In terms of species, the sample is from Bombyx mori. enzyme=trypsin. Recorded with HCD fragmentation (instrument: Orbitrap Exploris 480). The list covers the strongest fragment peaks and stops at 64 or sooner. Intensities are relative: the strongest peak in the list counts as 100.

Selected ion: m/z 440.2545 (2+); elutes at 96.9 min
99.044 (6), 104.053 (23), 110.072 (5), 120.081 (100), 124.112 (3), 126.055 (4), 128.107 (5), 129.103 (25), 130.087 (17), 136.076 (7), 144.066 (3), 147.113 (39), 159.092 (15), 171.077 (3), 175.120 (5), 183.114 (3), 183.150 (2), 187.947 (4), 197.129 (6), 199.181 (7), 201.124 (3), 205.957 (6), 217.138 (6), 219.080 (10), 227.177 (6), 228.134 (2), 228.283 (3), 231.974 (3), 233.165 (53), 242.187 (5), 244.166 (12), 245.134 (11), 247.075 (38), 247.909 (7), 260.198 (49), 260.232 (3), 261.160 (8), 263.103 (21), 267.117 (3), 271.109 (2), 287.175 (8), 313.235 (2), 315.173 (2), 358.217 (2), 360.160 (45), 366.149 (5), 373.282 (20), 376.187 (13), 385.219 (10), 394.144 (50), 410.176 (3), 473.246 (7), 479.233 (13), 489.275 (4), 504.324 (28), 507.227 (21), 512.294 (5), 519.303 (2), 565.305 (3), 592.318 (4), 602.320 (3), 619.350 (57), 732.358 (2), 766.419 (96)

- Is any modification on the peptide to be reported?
  The answer is no.

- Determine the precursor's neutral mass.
  In daltons, 878.494, from (m/z − 1.00728) × 2.

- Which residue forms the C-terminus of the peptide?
  The residue is lysine (K).

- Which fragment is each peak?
  147.113 y1 +K
260.198 y2 +L
373.282 y3 +L
504.324 y4 +M
619.350 y5 +D
766.419 y6 +F
261.160 b2 +IF
376.187 b3 +D
507.227 b4 +M
129.103 y1-H2O
130.087 y1-NH3
242.187 y2-H2O
602.320 y5-NH3
233.165 a2
479.233 a4
199.181 int LL-CO
217.138 int ML-CO
219.080 int DM-CO
227.177 int LL
245.134 int ML
247.075 int DM
263.103 int FD
358.217 int MLL
360.160 int DML
394.144 int FDM
473.246 int DMLL
104.053 Imm-M
120.081 Imm-F

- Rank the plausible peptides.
  IFDMLLK
Est. probability: 99%
Other possibilities: -

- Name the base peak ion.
  The identity of the m/z 120.081 peak is Imm-F: the immonium ion of phenylalanine.

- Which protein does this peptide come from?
  Rabankyrin-5 (A0A8R2R314), residues 381 to 387 (not unique: other genes encoding it, 1).